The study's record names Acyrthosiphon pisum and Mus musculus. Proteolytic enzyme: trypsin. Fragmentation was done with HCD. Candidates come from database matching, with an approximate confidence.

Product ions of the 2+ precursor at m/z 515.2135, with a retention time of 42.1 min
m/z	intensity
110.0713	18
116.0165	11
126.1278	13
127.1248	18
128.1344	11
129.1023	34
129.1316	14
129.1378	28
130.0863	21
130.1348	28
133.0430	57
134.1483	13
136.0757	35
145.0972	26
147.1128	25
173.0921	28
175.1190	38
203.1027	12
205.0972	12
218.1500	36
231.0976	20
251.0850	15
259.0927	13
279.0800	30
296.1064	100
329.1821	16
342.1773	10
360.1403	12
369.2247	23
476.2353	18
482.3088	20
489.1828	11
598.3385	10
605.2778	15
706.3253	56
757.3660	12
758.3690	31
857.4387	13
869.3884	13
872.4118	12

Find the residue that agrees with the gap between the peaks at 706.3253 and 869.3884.
The observed gap, 163.0631, agrees with the residue mass of tyrosine (Y), 163.0633.

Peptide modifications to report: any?
Yes. Modification list: carbamidomethylation on C1.

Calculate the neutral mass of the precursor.
Neutral mass = 2 × (m/z − 1.00728) = 1028.412 Da.

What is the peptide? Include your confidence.
C[Carbamidomethyl]YTEEEAK (high)

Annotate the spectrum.
y1-H2O = 129.1023, y1-NH3 = 130.0863, a1 = 133.0430, Y immonium = 136.0757, y1 = 147.1128, int TE-CO = 203.1027, y2 = 218.1500, int TE = 231.0976, int EE = 259.0927, a2 = 296.1064, y3-H2O = 329.1821, int TEE = 360.1403, y4 = 476.2353, int TEEE = 489.1828, y5 = 605.2778, y6 = 706.3253, y7 = 869.3884

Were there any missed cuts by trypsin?
No.

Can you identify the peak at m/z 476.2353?
The peak at m/z 476.2353 is y4: the last 4 residues (EEAK), charge 1+.

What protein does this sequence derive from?
Cytochrome c1, heme protein, mitochondrial (Cyc1, Q9D0M3, Mus musculus), residues 139 to 146.

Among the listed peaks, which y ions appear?
y1, y2, y4, y5, y6 and y7.